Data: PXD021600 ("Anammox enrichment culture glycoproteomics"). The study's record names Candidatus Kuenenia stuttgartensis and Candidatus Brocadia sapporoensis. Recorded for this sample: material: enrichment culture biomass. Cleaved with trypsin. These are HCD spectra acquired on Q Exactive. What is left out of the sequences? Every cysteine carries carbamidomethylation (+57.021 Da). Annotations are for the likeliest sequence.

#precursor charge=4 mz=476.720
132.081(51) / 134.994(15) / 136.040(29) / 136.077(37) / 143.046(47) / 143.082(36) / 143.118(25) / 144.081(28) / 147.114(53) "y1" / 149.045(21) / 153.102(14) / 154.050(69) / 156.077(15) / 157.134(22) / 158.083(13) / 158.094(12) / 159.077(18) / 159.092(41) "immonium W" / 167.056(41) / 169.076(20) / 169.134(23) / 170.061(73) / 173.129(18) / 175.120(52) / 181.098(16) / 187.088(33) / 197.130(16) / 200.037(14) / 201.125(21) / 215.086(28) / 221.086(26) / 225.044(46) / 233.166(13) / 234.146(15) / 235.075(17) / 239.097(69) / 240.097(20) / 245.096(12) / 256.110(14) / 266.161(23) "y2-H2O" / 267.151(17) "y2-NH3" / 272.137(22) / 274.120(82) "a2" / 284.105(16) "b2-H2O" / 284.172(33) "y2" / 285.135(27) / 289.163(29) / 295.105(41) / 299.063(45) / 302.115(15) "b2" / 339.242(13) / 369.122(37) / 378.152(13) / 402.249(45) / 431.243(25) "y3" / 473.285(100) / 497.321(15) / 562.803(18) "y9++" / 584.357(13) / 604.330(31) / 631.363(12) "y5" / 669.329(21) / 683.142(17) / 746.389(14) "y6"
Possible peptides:
#1 DWSM[+15.9949]PM[+15.9949]HQLDSLFHK, very strong, 98%
Chemical formula: C84H122N22O25S2
Theoretical neutral mass: 1902.8393 Da
Explained intensity: 19%
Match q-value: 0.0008
Observed mass: 1902.851 Da
Stretches of unproven order: D1-W2, S3-M6, H7-L9, S11-L12